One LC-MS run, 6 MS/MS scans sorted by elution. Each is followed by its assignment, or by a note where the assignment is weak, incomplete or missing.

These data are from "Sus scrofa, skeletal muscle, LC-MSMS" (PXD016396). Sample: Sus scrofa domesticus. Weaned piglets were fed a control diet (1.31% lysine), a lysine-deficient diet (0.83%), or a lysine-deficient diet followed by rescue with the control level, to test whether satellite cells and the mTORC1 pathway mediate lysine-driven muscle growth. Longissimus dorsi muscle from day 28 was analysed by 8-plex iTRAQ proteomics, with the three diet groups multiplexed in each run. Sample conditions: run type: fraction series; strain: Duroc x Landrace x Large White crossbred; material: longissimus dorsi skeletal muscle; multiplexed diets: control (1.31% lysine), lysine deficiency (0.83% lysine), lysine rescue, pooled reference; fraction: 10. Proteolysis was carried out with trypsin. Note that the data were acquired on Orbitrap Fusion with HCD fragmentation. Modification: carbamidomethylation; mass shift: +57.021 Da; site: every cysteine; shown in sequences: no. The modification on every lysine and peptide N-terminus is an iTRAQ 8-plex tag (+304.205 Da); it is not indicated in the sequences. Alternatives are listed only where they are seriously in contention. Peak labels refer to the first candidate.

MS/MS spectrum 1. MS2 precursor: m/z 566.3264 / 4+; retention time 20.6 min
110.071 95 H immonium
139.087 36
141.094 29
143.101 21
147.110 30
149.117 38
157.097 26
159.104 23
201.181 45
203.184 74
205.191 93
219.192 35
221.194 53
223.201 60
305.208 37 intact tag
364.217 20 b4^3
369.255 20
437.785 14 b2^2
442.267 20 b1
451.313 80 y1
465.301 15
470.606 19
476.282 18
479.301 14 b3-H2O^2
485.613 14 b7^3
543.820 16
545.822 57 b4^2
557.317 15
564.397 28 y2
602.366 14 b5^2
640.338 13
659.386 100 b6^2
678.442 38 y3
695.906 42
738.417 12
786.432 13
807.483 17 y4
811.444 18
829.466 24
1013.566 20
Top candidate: HKTDLNHENLK picked at isotope +1
Confidence: 55%
Other candidates: HKTDLN(deam)HENLK (30%)
The extra dalton could be deamidation or an isotope peak.
Protein's organism: Sus scrofa

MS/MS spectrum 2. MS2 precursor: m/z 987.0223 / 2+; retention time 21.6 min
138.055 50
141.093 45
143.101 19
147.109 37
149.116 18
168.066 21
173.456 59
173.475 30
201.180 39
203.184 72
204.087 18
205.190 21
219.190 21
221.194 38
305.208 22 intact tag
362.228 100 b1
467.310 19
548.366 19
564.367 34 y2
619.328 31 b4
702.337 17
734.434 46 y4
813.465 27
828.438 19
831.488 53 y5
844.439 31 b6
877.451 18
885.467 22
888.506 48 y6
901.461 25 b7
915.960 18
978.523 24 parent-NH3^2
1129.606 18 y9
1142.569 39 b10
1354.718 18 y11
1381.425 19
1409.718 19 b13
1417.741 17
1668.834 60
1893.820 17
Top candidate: GP(ox)SGPQGPSGPP(ox)GP(ox)K
Confidence: 70%

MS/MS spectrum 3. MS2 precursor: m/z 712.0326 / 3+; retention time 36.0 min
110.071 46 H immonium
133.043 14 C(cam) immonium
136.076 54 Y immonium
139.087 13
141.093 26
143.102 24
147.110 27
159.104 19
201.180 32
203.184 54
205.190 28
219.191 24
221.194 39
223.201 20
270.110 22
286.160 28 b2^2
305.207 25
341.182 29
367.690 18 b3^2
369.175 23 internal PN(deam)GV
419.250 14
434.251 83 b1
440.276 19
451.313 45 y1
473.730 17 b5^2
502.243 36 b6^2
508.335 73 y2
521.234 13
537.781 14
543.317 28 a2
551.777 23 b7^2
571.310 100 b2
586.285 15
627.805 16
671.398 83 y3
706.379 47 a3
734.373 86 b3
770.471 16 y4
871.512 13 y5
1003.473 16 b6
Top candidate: EHYPN(deam)GVCTVYGK picked at isotope +1
Confidence: 90%
PTMs: deamidation on N5 | Formula: C81[13C]14H145N23[15N]2O28S | Intensity explained: 64% | Bond coverage: 11 of 12

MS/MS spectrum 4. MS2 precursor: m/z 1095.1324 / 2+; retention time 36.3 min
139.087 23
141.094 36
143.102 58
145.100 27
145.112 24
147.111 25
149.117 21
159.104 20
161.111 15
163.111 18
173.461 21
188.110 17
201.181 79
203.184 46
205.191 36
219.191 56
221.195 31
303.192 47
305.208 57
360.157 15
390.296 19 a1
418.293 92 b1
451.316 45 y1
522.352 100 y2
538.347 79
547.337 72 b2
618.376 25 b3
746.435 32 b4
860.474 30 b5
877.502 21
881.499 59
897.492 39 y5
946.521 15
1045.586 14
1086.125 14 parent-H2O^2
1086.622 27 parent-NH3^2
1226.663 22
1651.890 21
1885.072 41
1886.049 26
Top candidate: IEAQNKP(ox)FDAK
Confidence: 70%

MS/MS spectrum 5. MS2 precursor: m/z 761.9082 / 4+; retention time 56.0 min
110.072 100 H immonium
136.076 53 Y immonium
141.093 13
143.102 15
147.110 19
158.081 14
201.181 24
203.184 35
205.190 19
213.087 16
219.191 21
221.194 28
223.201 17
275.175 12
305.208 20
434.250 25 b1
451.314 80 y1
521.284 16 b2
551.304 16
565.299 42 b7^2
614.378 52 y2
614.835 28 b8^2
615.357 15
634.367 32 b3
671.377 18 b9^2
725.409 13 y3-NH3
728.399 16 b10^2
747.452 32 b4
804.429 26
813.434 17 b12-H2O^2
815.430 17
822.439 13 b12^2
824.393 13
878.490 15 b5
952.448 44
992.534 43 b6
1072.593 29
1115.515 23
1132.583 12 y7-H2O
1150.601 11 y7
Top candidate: ESLIMNHVLNTSHLASSYQYK picked at isotope +1
Confidence: 99%
PTMs: only the fixed ones | Formula: C121[13C]14H215N35[15N]2O40S | Intensity explained: 59% | Bond coverage: 14 of 20

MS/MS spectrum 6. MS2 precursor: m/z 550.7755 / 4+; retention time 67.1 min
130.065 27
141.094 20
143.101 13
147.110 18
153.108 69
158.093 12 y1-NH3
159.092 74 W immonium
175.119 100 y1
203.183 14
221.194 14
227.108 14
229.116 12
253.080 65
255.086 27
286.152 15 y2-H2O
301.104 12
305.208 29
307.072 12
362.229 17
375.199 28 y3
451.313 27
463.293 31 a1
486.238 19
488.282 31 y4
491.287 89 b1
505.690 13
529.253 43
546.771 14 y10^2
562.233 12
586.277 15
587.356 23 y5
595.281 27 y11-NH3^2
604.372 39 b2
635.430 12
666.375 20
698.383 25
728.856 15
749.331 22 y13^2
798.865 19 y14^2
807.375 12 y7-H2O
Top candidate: WLVMCNPGLAEVIAER plus a calcium ion in place of two protons (+37.947 Da), site not determined
Confidence: 90%